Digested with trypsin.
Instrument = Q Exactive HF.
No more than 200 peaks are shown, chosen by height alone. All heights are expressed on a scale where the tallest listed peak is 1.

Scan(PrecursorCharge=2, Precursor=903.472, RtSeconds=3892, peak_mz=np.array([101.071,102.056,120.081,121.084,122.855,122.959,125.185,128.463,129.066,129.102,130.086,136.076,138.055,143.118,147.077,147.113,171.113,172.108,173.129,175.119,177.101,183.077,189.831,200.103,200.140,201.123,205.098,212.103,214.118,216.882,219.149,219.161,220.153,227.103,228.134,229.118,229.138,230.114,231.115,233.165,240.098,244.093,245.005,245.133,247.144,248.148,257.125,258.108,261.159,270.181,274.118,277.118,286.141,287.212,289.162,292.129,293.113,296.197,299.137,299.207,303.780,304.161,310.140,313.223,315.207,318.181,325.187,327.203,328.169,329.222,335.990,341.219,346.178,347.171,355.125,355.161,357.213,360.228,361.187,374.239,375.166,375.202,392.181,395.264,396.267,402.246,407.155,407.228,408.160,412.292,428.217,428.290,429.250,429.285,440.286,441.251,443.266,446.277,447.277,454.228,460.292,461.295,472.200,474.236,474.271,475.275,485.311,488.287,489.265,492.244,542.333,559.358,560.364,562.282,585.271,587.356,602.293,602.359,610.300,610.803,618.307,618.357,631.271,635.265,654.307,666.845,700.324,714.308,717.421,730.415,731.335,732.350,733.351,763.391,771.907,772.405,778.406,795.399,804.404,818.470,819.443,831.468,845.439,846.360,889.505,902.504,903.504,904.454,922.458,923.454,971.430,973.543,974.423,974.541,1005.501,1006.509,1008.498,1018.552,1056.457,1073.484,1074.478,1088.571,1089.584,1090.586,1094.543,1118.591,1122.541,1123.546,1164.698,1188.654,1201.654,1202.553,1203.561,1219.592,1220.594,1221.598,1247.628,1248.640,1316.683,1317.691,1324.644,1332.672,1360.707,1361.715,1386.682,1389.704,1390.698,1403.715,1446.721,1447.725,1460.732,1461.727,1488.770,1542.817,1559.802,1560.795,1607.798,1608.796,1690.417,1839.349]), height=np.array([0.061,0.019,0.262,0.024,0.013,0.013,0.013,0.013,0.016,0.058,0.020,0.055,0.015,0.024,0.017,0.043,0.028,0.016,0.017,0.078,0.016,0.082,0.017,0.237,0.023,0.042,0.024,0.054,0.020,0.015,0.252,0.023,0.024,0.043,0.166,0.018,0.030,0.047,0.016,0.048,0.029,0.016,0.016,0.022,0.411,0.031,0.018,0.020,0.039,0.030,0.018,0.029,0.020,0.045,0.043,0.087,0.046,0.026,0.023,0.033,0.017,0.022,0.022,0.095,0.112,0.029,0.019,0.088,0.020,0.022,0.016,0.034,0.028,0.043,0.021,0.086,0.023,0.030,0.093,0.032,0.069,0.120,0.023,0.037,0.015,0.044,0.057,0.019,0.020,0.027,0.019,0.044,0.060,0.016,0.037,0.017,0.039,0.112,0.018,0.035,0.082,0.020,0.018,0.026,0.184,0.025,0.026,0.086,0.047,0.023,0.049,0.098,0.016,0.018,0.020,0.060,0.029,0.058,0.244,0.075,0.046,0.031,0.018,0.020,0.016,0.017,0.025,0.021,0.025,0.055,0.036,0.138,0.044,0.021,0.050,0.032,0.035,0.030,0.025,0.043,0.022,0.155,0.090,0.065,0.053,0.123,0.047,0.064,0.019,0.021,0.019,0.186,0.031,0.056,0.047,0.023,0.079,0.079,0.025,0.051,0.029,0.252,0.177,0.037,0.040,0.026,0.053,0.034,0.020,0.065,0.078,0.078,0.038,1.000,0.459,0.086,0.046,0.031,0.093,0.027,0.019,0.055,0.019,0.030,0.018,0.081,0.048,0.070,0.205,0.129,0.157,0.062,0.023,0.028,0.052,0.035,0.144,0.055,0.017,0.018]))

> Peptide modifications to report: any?
No.

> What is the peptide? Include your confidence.
- VFIGGLPNYLNEDQVK: 99%

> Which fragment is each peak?
101.071 -> immonium Q; 102.056 -> immonium E; 120.081 -> immonium F; 121.084 -> immonium F iso1; 129.102 -> y1-H2O; 130.086 -> y1-NH3; 136.076 -> immonium Y; 143.118 -> internal IG-CO; 147.113 -> y1; 171.113 -> internal IG; 200.140 -> internal LN-CO; 212.103 -> internal PN; 219.149 -> a2; 220.153 -> a2 iso1; 228.134 -> internal LN; 229.138 -> internal LN iso1; 233.165 -> internal FI-CO; 244.093 -> internal NE; 247.144 -> b2; 248.148 -> b2 iso1; 261.159 -> internal FI; 318.181 -> internal FIG; 325.187 -> internal LPN; 341.219 -> internal IGGL; 357.213 -> y3-NH3; 360.228 -> b3; 374.239 -> y3; 375.166 -> internal PNY; 375.202 -> internal FIGG; 446.277 -> a5; 447.277 -> a5 iso1; 472.200 -> internal LNED; 474.271 -> b5; 475.275 -> b5 iso1; 489.265 -> y4; 559.358 -> a6; 560.364 -> a6 iso1; 587.356 -> b6; 602.293 -> internal PNYLN; 610.300 -> y10++; 610.803 -> y10++ iso1; 618.307 -> y5; 666.845 -> y11++; 731.335 -> internal PNYLNE; 732.350 -> y6; 733.351 -> y6 iso1; 845.439 -> y7; 1008.498 -> y8; 1122.541 -> y9; 1123.546 -> y9 iso1; 1219.592 -> y10; 1220.594 -> y10 iso1; 1221.598 -> y10 iso2; 1332.672 -> y11; 1389.704 -> y12; 1390.698 -> y12 iso1; 1446.721 -> y13; 1447.725 -> y13 iso1; 1559.802 -> y14; 1560.795 -> y14 iso1

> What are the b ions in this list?
b2, b3, b5 and b6.

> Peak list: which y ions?
y1, y3, y4, y5, y6, y7, y8, y9, y10, y11, y12, y13 and y14.

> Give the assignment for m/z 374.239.
For m/z 374.239, the assignment is y3: the last 3 residues (QVK), charge 1+.

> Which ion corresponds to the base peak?
m/z 1219.592 = y10; the last 10 residues (PNYLNEDQVK), charge 1+.